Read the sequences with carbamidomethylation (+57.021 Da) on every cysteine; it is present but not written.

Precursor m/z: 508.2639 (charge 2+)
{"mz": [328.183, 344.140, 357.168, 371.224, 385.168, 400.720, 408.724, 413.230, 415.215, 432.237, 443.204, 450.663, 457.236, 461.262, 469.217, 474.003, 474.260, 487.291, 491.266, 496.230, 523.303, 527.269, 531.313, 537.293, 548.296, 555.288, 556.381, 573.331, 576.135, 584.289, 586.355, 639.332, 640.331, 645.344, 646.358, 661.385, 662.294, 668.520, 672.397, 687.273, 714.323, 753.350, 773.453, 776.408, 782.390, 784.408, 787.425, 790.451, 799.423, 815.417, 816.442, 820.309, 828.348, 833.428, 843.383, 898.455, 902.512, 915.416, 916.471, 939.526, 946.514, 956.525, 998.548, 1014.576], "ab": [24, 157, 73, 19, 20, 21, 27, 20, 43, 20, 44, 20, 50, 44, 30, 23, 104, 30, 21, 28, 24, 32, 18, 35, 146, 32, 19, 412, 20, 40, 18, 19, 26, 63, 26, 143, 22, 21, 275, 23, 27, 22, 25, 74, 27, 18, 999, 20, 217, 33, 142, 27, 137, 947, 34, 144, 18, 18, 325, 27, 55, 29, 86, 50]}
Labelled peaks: 474.26 -> y4; 573.33 -> y5; 672.40 -> y6; 787.43 -> y7; 916.47 -> y8; 344.14 -> b3; 443.20 -> b4; 784.41 -> b7; 457.24 -> y4-NH3; 898.46 -> y8-H2O; 415.22 -> a4; 328.18 -> int. VVE
Possible peptides:
#1 VEDVVELGR [90%]
Mods: none; Chemical formula: C43H74N12O16; Calculated mass: 1014.5346 Da; Error: -21.0 ppm; Explained intensity: 45%; Bond coverage: 6 of 8; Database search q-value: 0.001; Source protein: Chalcone isomerase domain-containing protein (PDIGIT_LOCUS5983, A0A9W4UBF9); Position in protein: 395-403; Species: Periconia digitata; Observed mass: 1014.513 Da; Residues whose order the peaks leave open: E6-L7, G8-R9

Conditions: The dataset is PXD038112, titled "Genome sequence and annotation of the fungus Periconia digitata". The sample analysed here came from Periconia digitata. Conditions of this sample: strain: Y3 (CNCM I-4278); material: mycelium. The enzyme used for digestion was trypsin. Measurements were performed with timsTOF Pro as the instrument.